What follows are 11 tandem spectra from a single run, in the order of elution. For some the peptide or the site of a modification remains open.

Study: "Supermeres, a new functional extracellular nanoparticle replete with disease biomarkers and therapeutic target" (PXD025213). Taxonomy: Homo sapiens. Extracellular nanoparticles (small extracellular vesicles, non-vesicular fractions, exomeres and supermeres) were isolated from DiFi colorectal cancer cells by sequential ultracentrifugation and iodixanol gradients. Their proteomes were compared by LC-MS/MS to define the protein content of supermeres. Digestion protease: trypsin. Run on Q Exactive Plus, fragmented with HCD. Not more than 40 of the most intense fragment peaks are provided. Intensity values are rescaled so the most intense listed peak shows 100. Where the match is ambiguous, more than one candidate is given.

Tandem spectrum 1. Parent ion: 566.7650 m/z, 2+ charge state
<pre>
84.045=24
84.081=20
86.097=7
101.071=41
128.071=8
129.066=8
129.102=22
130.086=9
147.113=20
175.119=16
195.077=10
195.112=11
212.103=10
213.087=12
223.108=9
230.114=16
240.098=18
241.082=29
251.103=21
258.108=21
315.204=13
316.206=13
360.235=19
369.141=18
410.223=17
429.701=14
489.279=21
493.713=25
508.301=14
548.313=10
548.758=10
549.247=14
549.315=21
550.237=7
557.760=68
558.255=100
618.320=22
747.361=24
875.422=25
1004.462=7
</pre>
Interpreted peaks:
147.11	y1 +K
360.24	y3 +GR
489.28	y4 +E
618.32	y5 +E
747.36	y6 +E
875.42	y7 +Q
1004.46	y8 +E
258.11	b2 +QE
493.71	b8(2+)
129.10	y1-H2O
130.09	y1-NH3
429.70	y7-NH3(2+)
240.10	b2-H2O
241.08	b2-NH3
369.14	b3-NH3
101.07	a1
230.11	a2
557.76	precursor-H2O(2+)
558.26	precursor-NH3(2+)
84.05	imm E-H2O
84.08	imm K-NH3
Sequences that fit:
1) QEQEEEGRK: 99%
Calculated mass: 1131.5156 Da | Precursor error: -0.2 ppm

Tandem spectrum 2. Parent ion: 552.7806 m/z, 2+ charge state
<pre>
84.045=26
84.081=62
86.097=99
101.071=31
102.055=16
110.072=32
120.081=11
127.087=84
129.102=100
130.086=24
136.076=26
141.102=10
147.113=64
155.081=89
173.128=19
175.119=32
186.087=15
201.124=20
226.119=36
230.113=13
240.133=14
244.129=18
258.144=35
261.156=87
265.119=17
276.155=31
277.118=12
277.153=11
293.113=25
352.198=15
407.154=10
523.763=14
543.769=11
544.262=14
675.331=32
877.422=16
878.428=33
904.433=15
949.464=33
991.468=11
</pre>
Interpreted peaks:
147.11	y1 +K
276.16	y2 +E
675.33	y6
904.43	y8 +TQ
991.47	y9 +S
201.12	b2 +LS
129.10	y1-H2O
130.09	y1-NH3
258.14	y2-H2O
173.13	a2
543.77	precursor-H2O(2+)
544.26	precursor-NH3(2+)
84.05	imm E-H2O
84.08	imm K-NH3
86.10	imm L/I
101.07	imm Q
102.06	imm E
Sequences that fit:
1) LSTQGQVDEK: 99%
Calculated mass: 1103.5459 Da | Precursor error: +0.7 ppm

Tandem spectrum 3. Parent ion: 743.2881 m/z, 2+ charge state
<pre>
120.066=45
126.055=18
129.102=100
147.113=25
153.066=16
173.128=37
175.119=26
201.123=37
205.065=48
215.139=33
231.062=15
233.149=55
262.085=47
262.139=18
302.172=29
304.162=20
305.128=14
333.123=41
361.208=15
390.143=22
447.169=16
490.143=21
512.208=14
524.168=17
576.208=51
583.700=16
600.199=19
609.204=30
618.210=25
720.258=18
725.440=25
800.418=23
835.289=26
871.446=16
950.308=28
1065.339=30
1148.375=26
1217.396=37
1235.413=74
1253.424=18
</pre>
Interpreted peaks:
120.07	y1 +T
233.15	y2 +L
205.07	b2 +M[+15.9949]G
262.09	b3 +G
333.12	b4 +A
390.14	b5 +G
447.17	b6 +G
576.21	b7 +E
720.26	b9 +GS
835.29	b10 +D
950.31	b11 +D
1065.34	b12 +D
1253.42	b14 +TS
215.14	y2-H2O
302.17	y3-H2O
512.21	b7-CH4SO
1148.38	b13-H2O
1235.41	b14-H2O
305.13	a4
173.13	SL-CO internal
201.12	SL internal
231.06	DD internal
Sequences that fit:
1) M[+15.9949]GGAGGEGSDDDTSLT: 99%
Calculated mass: 1484.5573 Da | Precursor error: +2.9 ppm

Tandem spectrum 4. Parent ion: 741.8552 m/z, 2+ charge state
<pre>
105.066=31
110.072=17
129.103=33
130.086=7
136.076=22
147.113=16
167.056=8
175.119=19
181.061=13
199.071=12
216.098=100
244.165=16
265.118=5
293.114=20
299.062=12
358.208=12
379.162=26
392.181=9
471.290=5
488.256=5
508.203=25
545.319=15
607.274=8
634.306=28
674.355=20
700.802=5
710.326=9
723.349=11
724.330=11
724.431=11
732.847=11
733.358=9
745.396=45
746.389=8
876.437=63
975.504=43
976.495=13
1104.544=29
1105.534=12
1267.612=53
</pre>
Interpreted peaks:
147.11	y1 +K
545.32	y4 +QNR
674.36	y5 +E
745.40	y6 +A
876.44	y7 +M
975.50	y8 +V
488.26	y8(2+)
1104.54	y9 +E
1267.61	y10 +Y
634.31	y10(2+)
216.10	b2 +SQ
379.16	b3 +Y
508.20	b4 +E
607.27	b5 +V
129.10	y1-H2O
130.09	y1-NH3
199.07	b2-NH3
732.85	precursor-H2O(2+)
265.12	YE-CO internal
293.11	YE internal
392.18	YEV internal
136.08	imm Y
Sequences that fit:
1) SQYEVMAEQNRK: 99%
Calculated mass: 1481.6933 Da | Precursor error: +1.7 ppm

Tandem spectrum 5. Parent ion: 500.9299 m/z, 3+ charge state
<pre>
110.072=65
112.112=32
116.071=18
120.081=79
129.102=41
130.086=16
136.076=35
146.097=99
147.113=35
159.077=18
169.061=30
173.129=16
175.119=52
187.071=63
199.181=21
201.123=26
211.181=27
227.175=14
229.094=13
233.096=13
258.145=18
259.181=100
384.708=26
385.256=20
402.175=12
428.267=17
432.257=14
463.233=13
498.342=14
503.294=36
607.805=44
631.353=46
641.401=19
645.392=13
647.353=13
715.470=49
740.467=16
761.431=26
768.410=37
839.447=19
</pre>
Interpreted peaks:
175.12	y1 +R
631.35	b5
768.41	b6 +H
384.71	b6(2+)
110.07	imm H
120.08	imm F
Sequences that fit:
1) FQVQKHSWDGLR: 35%
2) KKEEPSQNDISPK isolated at M+1: 5%
Another sequence also explains some of the peaks.

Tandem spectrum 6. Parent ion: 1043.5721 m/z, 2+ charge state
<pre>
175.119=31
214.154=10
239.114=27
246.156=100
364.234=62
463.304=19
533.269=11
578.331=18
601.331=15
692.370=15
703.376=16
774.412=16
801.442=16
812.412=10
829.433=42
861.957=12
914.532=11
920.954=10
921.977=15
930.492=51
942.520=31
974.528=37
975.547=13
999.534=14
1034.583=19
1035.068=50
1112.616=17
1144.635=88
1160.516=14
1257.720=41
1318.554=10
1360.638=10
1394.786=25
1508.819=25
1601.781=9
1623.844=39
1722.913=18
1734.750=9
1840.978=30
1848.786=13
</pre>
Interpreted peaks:
175.12	y1 +R
246.16	y2 +A
533.27	y5 +TAD
703.38	y7 +GL
774.41	y8 +A
974.53	y10 +SI
1144.64	y12 +GI
1257.72	y13 +I
1394.79	y14 +H
1508.82	y15 +N
1623.84	y16 +D
1722.91	y17 +V
861.96	y17(2+)
930.49	y18(2+) +H
364.23	b3 +ILH
463.30	b4 +V
578.33	b5 +D
692.37	b6 +N
829.43	b7 +H
942.52	b8 +I
999.53	b9 +G
1112.62	b10 +I
1840.98	b18
921.98	y18-NH3(2+)
801.44	a7
1035.07	precursor-NH3(2+)
Sequences that fit:
1) ILHVDNHIGISIAGLTADAR: 99%
Calculated mass: 2085.1331 Da | Precursor error: -1.6 ppm

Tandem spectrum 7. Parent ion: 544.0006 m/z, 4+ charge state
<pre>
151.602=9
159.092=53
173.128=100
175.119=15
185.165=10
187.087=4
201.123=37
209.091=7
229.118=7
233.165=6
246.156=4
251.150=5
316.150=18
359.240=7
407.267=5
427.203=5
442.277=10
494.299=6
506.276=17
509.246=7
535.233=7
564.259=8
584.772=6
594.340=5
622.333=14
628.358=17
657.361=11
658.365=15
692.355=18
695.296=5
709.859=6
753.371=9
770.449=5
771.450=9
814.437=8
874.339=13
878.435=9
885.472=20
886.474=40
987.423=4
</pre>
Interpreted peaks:
175.12	y1 +R
427.20	y3 +HD
564.26	y4 +H
695.30	y5 +M
535.23	y8(2+) +NM[+15.9949]L
584.77	y9(2+) +V
209.09	b2-H2O
874.34	b7-H2O
987.42	b8-H2O
Sequences that fit:
1) EPDC[+57.0215]FKDIVNM[+15.9949]LMHHDR: 80%
2) EPDC[+57.0215]FKDIVNMLM[+15.9949]HHDR: 10%
Same sequence; the site is what is uncertain.

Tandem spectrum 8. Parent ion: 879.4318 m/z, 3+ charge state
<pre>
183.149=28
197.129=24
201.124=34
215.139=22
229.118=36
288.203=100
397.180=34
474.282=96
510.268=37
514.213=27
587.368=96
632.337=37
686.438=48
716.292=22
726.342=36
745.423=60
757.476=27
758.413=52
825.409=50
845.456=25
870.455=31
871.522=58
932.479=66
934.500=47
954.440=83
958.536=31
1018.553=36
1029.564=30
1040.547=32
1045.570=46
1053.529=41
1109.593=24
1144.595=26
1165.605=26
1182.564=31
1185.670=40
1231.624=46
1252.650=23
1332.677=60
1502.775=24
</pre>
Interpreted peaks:
288.20	y2 +LR
474.28	y3 +W
587.37	y4 +L
686.44	y5 +V
757.48	y6 +A
871.52	y7 +N
1018.55	y8 +M[+15.9949]
1165.61	y9 +F
1252.65	y10 +S
397.18	b4
510.27	b5 +L
726.34	b7 +SE
825.41	b8 +V
954.44	b9 +E
1053.53	b10 +V
1182.56	b11 +E
201.12	LS internal
229.12	EV internal
Sequences that fit:
1) STHALSEVEVESDSFM[+15.9949]NAVLWLR: 99%
Calculated mass: 2635.2588 Da | Precursor error: +5.6 ppm

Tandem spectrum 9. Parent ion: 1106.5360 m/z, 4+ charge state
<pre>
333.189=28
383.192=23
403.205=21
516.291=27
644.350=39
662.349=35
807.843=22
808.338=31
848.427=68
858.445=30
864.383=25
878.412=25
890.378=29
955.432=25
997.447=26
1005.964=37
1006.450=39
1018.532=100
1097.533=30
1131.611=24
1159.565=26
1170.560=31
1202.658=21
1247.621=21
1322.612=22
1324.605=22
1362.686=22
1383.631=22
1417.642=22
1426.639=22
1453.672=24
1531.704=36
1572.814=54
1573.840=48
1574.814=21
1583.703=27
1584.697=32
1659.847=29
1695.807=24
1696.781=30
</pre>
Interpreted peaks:
333.19	y3 +SAR
662.35	y6 +TDI
848.43	y7 +W
1018.53	y9 +GL
1131.61	y10 +I
1202.66	y11 +A
1362.69	y12 +C[+57.0215]
1572.81	y14 +PL
1659.85	y15 +S
955.43	b16(2+)
1005.96	b17(2+) +T
890.38	b15-NH3(2+)
997.45	b17-NH3(2+)
1417.64	b26-NH3(2+)
383.19	PLGD internal
Sequences that fit:
1) QISHTEM[+15.9949]EHEVAC[+57.0215]LDITPLGDSNGLSPLC[+57.0215]AIGLWTDISAR: 90%
Calculated mass: 4422.0930 Da | Precursor error: +4.9 ppm

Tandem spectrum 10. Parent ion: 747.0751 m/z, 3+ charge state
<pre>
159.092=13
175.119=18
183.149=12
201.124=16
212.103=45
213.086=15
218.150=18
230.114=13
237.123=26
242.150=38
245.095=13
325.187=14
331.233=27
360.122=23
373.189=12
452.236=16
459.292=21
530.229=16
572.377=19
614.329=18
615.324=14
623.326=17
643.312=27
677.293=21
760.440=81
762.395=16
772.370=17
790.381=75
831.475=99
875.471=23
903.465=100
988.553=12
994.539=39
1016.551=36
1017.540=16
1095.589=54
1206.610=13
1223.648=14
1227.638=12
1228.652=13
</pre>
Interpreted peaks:
218.15	y2 +AK
331.23	y3 +L
459.29	y4 +Q
572.38	y5 +L
760.44	y7 +GM
831.48	y8 +A
994.54	y9 +Y
1095.59	y10 +T
1223.65	y11 +Q
530.23	b5
643.31	b6 +L
790.38	b7 +F
903.47	b8 +L
1016.55	b9 +I
201.12	y2-NH3
1206.61	y11-NH3
772.37	b7-H2O
1227.64	b11-H2O
183.15	a2
875.47	a8
988.55	a9
212.10	QT-H2O internal
230.11	QT internal
242.15	IQ internal
245.10	PM[+15.9949] internal
360.12	PM[+15.9949]D internal
373.19	MLQ internal
677.29	PM[+15.9949]DGLF internal
1228.65	b11-H2O M+1
Sequences that fit:
1) LPM[+15.9949]DGLFLIQTYAGMLQLAK: 90%
Calculated mass: 2238.1792 Da | Precursor error: +10.8 ppm

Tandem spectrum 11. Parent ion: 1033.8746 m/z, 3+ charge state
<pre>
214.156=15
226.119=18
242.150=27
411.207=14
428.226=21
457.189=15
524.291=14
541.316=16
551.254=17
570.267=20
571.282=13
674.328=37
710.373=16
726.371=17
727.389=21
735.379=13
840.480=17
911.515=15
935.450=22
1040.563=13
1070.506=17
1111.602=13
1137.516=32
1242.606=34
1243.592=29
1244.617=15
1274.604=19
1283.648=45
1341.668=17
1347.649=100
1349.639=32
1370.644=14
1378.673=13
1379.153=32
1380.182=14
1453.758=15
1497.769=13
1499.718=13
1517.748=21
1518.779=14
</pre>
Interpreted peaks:
551.25	y4
1137.52	y9
1347.65	y11 +PI
674.33	y11(2+)
1517.75	y13 +GL
242.15	b2 +QL
428.23	b3 +W
541.32	b4 +L
727.39	b5 +W
840.48	b6 +L
911.52	b7 +A
1040.56	b8 +E
1111.60	b9 +A
1283.65	y11-CH4SO
1453.76	y13-CH4SO
1499.72	y13-H2O
411.21	b3-NH3
524.29	b4-NH3
710.37	b5-NH3
214.16	a2
Sequences that fit:
1) QLWLWLAEAEQTLGLPITDEQIQEM[+15.9949]K: 90%
Calculated mass: 3098.5634 Da | Precursor error: +12.4 ppm